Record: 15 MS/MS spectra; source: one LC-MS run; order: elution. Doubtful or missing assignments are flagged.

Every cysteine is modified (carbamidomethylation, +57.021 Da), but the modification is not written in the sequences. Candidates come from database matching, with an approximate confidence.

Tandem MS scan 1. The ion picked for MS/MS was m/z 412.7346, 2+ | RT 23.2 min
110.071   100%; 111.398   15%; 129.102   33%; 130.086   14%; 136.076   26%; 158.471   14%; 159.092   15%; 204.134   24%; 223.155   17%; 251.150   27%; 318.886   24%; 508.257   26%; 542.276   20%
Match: HLEQIGK
Match probability: 95%
Alternative assignments: none found
Protein match: Abscisic stress-ripening protein 1 (ASR1, Q08655)
Peak assignments: 110.071 -> imm(H), 129.102 -> y1-H2O, 130.086 -> y1-NH3, 204.134 -> y2, 223.155 -> a2, 251.150 -> b2, 508.257 -> b4

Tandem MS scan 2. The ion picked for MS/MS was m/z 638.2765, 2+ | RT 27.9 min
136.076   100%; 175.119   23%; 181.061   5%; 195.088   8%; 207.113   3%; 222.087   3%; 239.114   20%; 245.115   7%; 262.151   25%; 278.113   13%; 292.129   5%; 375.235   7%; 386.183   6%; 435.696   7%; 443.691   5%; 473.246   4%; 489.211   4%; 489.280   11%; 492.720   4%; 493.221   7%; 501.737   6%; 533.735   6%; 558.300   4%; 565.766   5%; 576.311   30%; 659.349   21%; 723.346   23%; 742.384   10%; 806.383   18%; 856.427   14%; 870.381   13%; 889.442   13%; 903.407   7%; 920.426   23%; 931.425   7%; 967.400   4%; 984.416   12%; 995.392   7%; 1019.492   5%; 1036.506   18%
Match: GAYNM(+15.99)M(+15.99)SNLSR
Match probability: 99%
Alternative assignments: none found
Protein match: Threonine dehydratase 2 biosynthetic, chloroplastic (TD2, P25306)
Peak assignments: 136.076 -> imm(Y), 175.119 -> y1, 262.151 -> y2, 278.113 -> internal-YN, 292.129 -> b3, 375.235 -> y3, 435.696 -> y7++, 489.211 -> b5-CH4SO, 489.280 -> y4, 492.720 -> y8++, 558.300 -> y5-H2O, 576.311 -> y5, 659.349 -> y6-CH4SO, 723.346 -> y6, 806.383 -> y7-CH4SO, 870.381 -> y7, 920.426 -> y8-CH4SO, 967.400 -> y8-NH3, 984.416 -> y8

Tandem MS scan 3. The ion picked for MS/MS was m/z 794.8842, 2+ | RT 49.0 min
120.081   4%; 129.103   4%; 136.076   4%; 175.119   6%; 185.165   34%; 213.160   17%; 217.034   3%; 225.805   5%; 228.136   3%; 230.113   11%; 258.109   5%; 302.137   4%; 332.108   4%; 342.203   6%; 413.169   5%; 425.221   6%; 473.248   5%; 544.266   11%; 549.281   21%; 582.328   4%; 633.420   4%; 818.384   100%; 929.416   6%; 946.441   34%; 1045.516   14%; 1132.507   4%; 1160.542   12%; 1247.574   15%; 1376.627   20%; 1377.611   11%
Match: VIESDVQPGDLCTR
Match probability: 99%
Alternative assignments: none found
Protein match: SLH domain-containing protein (LOC101254456, A0A3Q7FH76)
Peak assignments: 175.119 -> y1, 185.165 -> a2, 213.160 -> b2, 228.136 -> internal-VQ, 302.137 -> internal-SDV, 332.108 -> internal-ESD, 342.203 -> b3, 544.266 -> b5, 549.281 -> y4, 818.384 -> y7, 929.416 -> y8-NH3, 946.441 -> y8, 1045.516 -> y9, 1160.542 -> y10, 1247.574 -> y11, 1376.627 -> y12

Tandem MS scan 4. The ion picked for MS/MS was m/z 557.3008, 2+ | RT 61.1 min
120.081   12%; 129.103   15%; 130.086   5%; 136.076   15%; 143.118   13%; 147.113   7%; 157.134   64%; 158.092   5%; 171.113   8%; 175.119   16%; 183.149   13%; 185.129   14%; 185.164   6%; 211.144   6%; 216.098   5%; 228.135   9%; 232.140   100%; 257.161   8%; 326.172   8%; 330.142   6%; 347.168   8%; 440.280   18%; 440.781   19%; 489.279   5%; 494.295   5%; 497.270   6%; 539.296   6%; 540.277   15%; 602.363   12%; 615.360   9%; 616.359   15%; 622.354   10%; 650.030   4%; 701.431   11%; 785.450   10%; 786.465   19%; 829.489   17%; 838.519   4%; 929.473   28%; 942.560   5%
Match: AIGSYGASFIK
Match probability: 90%
Alternative assignments: none found
Protein match: Methylthioribose-1-phosphate isomerase (A0A3Q7IGT1)
Peak assignments: 120.081 -> imm(F), 129.103 -> y1-H2O, 130.086 -> y1-NH3, 136.076 -> imm(Y), 147.113 -> y1, 157.134 -> a2, 185.129 -> b2, 216.098 -> internal-GAS, 494.295 -> y4, 622.354 -> y6, 929.473 -> y9
Another precursor seems to contribute: GGGIQVINSLR [z=2] - 175.119 -> y1, 489.279 -> y4, 602.363 -> y5, 701.431 -> y6, 829.489 -> y7

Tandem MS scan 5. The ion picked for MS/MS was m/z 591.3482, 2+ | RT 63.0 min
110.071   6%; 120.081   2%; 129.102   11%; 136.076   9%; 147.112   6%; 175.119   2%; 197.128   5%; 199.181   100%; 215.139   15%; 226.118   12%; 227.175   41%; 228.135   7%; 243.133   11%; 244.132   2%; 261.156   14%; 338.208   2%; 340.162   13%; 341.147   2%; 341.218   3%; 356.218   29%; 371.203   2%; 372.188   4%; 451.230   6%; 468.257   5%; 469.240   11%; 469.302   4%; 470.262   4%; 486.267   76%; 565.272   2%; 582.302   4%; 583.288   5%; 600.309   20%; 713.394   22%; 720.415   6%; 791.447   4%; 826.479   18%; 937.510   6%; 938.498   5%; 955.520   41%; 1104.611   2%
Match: LIEILNPQNK
Match probability: 99%
Alternative assignments: none found
Peak assignments: 129.102 -> y1-H2O, 147.112 -> y1, 199.181 -> a2, 215.139 -> internal-IE-CO, 226.118 -> internal-PQ, 227.175 -> b2, 228.135 -> internal-LN, 243.133 -> internal-IE, 244.132 -> y2-NH3, 261.156 -> y2, 338.208 -> b3-H2O, 340.162 -> internal-NPQ, 341.218 -> internal-ILN, 356.218 -> b3, 371.203 -> y3-H2O, 372.188 -> y3-NH3, 468.257 -> y4-H2O, 469.240 -> y4-NH3, 469.302 -> b4, 470.262 -> internal-EILN, 486.267 -> y4, 583.288 -> y5-NH3, 600.309 -> y5, 713.394 -> y6, 826.479 -> y7, 937.510 -> y8-H2O, 938.498 -> y8-NH3, 955.520 -> y8

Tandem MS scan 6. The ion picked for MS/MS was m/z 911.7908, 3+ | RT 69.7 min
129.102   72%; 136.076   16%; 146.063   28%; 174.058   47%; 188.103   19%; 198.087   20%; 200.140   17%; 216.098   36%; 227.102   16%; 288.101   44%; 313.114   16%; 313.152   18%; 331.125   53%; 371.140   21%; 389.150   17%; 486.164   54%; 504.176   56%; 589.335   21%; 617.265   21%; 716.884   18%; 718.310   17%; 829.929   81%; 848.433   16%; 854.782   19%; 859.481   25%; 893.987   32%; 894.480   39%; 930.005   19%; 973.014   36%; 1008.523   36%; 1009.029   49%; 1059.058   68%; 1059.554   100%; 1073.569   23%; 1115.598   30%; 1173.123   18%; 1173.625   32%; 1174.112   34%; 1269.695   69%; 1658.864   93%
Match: (+42.01)-MNTDITASAKPEYPVVDRNPPFTK
Match probability: 99%
Alternative assignments: none found
Protein match: NADH-ubiquinone oxidoreductase 21kDa subunit N-terminal domain-containing protein (LOC101260659, A0A3Q7HFV9)
Peak assignments: 129.102 -> y1-H2O, 136.076 -> imm(Y), 146.063 -> a1, 174.058 -> b1, 188.103 -> internal-NT-CO, 198.087 -> internal-NT-H2O, 200.140 -> internal-AK, 216.098 -> internal-NT, 227.102 -> internal-PE, 288.101 -> b2, 313.114 -> internal-NTD-H2O, 331.125 -> internal-NTD, 371.140 -> b3-H2O, 389.150 -> b3, 486.164 -> b4-H2O, 504.176 -> b4, 589.335 -> y5, 617.265 -> b5, 716.884 -> y12++, 718.310 -> b6, 829.929 -> y14++, 859.481 -> y7, 893.987 -> y15++, 973.014 -> y17++, 1008.523 -> y18++, 1009.029 -> y18++ isotope, 1059.058 -> y19++, 1059.554 -> y19++ isotope, 1073.569 -> y9, 1115.598 -> y20++, 1173.123 -> y21++, 1173.625 -> y21++ isotope, 1269.695 -> y11, 1658.864 -> y14

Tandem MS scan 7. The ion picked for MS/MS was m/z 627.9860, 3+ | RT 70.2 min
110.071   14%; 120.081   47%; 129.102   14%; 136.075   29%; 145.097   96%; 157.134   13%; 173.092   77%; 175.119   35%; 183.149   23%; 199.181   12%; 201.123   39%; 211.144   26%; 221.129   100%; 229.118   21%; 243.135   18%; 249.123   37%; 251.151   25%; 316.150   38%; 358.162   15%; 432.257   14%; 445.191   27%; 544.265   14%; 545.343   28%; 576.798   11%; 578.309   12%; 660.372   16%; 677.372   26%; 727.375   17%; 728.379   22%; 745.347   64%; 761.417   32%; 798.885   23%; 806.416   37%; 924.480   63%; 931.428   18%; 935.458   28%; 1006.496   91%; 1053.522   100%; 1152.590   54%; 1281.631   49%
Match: TAISDIEVEYTDIKER
Match probability: 99%
Alternative assignments: none found
Protein match: valine--tRNA ligase (LOC101250918, A0A3Q7HVX8)
Peak assignments: 136.075 -> imm(Y), 145.097 -> a2, 173.092 -> b2, 175.119 -> y1, 201.123 -> internal-IS, 229.118 -> internal-DI, 243.135 -> internal-IE, 316.150 -> internal-ISD, 358.162 -> internal-DIE, 432.257 -> y3, 445.191 -> internal-SDIE, 545.343 -> y4, 576.798 -> y9++, 660.372 -> y5, 761.417 -> y6, 798.885 -> y13++, 924.480 -> y7, 1053.522 -> y8, 1152.590 -> y9, 1281.631 -> y10

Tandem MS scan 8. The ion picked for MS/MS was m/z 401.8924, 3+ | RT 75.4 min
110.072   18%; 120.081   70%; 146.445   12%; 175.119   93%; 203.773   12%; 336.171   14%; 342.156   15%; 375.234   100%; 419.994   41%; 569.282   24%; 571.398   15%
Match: GFHINFITVR
Match probability: 90%
Alternative assignments: none found
Protein match: TPM domain-containing protein (LOC101258104, A0A3Q7EN13)
Peak assignments: 110.072 -> imm(H), 120.081 -> imm(F), 175.119 -> y1, 342.156 -> b3, 375.234 -> y3, 569.282 -> b5

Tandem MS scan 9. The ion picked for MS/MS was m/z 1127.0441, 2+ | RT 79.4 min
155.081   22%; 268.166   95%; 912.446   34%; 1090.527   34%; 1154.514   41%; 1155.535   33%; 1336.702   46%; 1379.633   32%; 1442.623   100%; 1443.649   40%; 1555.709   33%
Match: LSETPGLINSSPYEDGWM(+15.99)IK
Match probability: 60%
Alternative assignments: none found
Peak assignments: 268.166 -> internal-PGL, 1090.527 -> y9-CH4SO, 1154.514 -> y9, 1442.623 -> y12, 1555.709 -> y13

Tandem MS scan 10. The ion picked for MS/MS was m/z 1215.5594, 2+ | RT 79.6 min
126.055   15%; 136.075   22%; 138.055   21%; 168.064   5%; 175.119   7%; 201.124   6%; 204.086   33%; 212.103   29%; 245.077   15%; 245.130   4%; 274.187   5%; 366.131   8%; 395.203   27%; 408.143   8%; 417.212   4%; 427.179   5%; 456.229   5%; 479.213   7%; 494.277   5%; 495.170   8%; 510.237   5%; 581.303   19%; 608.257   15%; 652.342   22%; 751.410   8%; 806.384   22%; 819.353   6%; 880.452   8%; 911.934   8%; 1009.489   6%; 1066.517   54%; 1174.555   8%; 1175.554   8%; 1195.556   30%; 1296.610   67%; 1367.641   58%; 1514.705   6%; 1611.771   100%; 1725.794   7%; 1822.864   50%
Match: LSYDEPNPFATEGEEVASVGYR
Match probability: 99%
Alternative assignments: none found
Protein match: Eukaryotic translation initiation factor 3 subunit D (LOC101252350, A0A3Q7F3X8)
Peak assignments: 136.075 -> imm(Y), 175.119 -> y1, 201.124 -> b2, 212.103 -> internal-PN, 245.077 -> internal-DE, 245.130 -> internal-PF, 366.131 -> internal-SYD, 395.203 -> y3, 408.143 -> internal-YDE, 417.212 -> internal-PFAT, 479.213 -> b4, 494.277 -> y4, 495.170 -> internal-SYDE, 581.303 -> y5, 608.257 -> b5, 652.342 -> y6, 751.410 -> y7, 806.384 -> y15++, 819.353 -> b7, 880.452 -> y8, 911.934 -> y17++, 1009.489 -> y9, 1066.517 -> y10, 1195.556 -> y11, 1296.610 -> y12, 1367.641 -> y13, 1514.705 -> y14, 1611.771 -> y15, 1725.794 -> y16, 1822.864 -> y17

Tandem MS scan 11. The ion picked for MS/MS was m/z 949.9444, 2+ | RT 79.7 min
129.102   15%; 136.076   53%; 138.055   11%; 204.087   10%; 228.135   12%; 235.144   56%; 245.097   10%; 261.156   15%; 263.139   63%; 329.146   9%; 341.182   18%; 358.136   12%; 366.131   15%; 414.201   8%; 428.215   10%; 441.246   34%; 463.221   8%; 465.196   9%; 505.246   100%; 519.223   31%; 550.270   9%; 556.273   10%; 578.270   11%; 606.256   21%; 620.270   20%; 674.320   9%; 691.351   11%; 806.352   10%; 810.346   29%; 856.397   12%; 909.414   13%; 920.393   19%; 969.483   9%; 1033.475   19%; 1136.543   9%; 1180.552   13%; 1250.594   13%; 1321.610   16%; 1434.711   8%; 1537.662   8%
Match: VSYDLANNLVGFSPDKC
Match probability: 90%
Alternative assignments: none found
Protein match: Peptidase A1 domain-containing protein (A0A3Q7FT62)
Peak assignments: 136.076 -> imm(Y), 341.182 -> internal-PDK, 366.131 -> internal-SYD, 414.201 -> internal-DLAN, 428.215 -> internal-SPDK, 441.246 -> internal-NNLV, 463.221 -> internal-YDLA, 465.196 -> b4, 519.223 -> y4, 606.256 -> y5, 810.346 -> y7, 909.414 -> y8, 1136.543 -> y10, 1250.594 -> y11, 1321.610 -> y12, 1434.711 -> y13

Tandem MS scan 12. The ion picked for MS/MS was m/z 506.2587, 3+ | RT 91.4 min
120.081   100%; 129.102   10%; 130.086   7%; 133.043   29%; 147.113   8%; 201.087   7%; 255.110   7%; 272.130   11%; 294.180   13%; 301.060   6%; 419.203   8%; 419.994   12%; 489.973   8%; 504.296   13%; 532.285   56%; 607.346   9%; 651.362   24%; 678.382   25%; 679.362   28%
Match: DRFLFCAEALFK
Match probability: 99%
Alternative assignments: none found
Peak assignments: 120.081 -> imm(F), 129.102 -> y1-H2O, 130.086 -> y1-NH3, 133.043 -> imm(C(cam)), 147.113 -> y1, 201.087 -> internal-AE, 255.110 -> b2-NH3, 294.180 -> y2, 419.203 -> b3, 504.296 -> a4, 532.285 -> b4, 607.346 -> y5, 651.362 -> a5, 678.382 -> y6, 679.362 -> b5

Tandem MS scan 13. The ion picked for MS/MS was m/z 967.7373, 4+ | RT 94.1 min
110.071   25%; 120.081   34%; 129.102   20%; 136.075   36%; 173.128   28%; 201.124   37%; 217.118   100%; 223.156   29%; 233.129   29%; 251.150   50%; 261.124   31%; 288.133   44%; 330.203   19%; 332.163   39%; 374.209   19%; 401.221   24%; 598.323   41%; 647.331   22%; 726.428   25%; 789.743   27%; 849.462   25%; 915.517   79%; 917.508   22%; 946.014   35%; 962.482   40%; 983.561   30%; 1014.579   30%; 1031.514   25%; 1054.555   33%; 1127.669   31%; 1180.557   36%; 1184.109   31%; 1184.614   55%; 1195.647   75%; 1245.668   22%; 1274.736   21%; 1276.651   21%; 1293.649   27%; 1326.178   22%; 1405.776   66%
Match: SLMAPYLPQGGAGGGGSPYSEGGALYALGLIHANHGEGIK
Match probability: 60%
Alternative assignments: none found
Peak assignments: 110.071 -> imm(H), 129.102 -> y1-H2O, 136.075 -> imm(Y), 173.128 -> a2, 201.124 -> b2, 332.163 -> b3, 374.209 -> internal-PYL, 789.743 -> y23+++, 917.508 -> y18++, 946.014 -> y19++, 962.482 -> y9, 1031.514 -> y33+++, 1184.109 -> y23++, 1184.614 -> y23++ isotope, 1245.668 -> y12
Another precursor seems to contribute: HLVGGSANISDEIFGEFIVPEKAETLK [z=3] - 251.150 -> b2, 849.462 -> b9, 915.517 -> y8, 1014.579 -> y9, 1127.669 -> y10, 1180.557 -> b12, 1274.736 -> y11, 1293.649 -> b13

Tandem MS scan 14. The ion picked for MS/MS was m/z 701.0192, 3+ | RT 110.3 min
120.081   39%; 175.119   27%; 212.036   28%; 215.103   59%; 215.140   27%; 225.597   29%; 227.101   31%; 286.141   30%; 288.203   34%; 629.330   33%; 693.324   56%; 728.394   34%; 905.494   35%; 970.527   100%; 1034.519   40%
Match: VDAVDDPELLELVEM(+15.99)ELR
Match probability: 90%
Alternative assignments: none found
Peak assignments: 175.119 -> y1, 215.103 -> b2, 227.101 -> internal-PE, 286.141 -> b3, 288.203 -> y2, 629.330 -> y5-CH4SO, 693.324 -> y5, 728.394 -> y6-CH4SO, 970.527 -> y8-CH4SO, 1034.519 -> y8

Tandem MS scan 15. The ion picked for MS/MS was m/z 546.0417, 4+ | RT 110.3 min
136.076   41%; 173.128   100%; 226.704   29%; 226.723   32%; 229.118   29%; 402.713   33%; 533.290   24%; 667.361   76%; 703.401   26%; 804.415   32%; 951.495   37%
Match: SIYDSPLLDLLFHGAQVHR
Match probability: 60%
Alternative assignments: none found
Peak assignments: 136.076 -> imm(Y), 173.128 -> a2, 229.118 -> internal-LD, 402.713 -> y7++, 667.361 -> y6, 703.401 -> y12++, 804.415 -> y7, 951.495 -> y8

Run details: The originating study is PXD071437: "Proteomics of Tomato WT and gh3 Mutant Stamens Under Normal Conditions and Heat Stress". The sample material stems from Solanum lycopersicum. Stamens ground, lysed in SDT buffer, FASP tryptic digestion, nano-UPLC coupled to Q Exactive Plus orbitrap mass spectrometer. Protease used: trypsin.